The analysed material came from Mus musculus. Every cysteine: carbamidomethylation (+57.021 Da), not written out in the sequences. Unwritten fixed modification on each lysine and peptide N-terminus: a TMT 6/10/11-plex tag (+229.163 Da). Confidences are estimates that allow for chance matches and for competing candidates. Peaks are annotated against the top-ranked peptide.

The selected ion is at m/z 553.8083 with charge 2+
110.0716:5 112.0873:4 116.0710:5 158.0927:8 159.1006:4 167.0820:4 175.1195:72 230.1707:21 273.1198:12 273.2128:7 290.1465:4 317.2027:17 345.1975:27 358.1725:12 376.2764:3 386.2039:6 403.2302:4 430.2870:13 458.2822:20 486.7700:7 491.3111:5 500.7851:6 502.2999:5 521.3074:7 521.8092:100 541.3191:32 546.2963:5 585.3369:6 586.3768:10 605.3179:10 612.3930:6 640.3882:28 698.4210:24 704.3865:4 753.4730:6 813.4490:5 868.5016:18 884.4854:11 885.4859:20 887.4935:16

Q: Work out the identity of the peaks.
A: 175.12 = y1 +R | 290.15 = y2 +N(deam) | 403.23 = y3 +I | 502.30 = y4 +V | 345.20 = b1 +D | 458.28 = b2 +L | 605.32 = b3 +M(ox) | 704.39 = b4 +V | 158.09 = y1-NH3 | 273.12 = y2-NH3 | 386.20 = y3-NH3 | 585.34 = y5-CH4SO | 698.42 = y6-CH4SO | 541.32 = b3-CH4SO | 640.39 = b4-CH4SO | 753.47 = b5-CH4SO | 868.50 = b6-CH4SO | 317.20 = a1 | 430.29 = a2 | 521.81 = parent-CH4SO²⁺ | 112.09 = immonium R-NH3 | 230.17 = tag ion

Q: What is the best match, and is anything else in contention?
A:
* DLM(ox)VIN(deam)R [0.99]

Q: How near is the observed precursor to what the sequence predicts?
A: Error in ppm: +1.5 (calculated m/z 553.8075).

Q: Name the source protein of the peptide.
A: Lipid scramblase CLPTM1L (Clptm1l, Q8BXA5), residues 225 to 231.

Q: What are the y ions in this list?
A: y1, y2, y3 and y4.